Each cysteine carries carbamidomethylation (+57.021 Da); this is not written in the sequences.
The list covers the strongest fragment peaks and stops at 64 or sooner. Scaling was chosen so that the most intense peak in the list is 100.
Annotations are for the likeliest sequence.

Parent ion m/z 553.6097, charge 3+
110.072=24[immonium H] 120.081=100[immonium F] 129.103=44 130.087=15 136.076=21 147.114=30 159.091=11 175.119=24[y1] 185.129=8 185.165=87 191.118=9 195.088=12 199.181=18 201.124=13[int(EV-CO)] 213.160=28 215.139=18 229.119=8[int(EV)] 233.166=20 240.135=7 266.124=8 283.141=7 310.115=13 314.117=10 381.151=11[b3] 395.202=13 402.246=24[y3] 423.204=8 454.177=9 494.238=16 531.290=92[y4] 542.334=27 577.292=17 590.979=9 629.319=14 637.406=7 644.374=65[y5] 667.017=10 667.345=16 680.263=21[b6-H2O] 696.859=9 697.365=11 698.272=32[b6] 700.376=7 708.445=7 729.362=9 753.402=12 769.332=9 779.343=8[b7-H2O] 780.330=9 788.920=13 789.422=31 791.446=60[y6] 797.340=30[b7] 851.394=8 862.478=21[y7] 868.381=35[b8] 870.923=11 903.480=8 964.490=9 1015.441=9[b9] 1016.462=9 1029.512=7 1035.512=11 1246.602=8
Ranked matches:
1) ENHTSEVAFIENLR 99%
Modifications: none
Elemental formula: C71H111N21O25
Calculated monoisotopic mass: 1657.8060 Da
Matched intensity: 45%
Cleavages seen: 8 of 13
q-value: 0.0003
Organism: Danio rerio
Neutral mass: 1657.807 Da
Order not shown by the fragments: E1-H3, T4-E6, N12-L13

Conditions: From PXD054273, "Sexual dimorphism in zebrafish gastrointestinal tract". The biological source of the sample is Danio rerio. Sample details: material: gastrointestinal tract. Enzyme used for proteolysis: trypsin. The peptide ions were fragmented by HCD; the mass spectrometer was Q Exactive HF.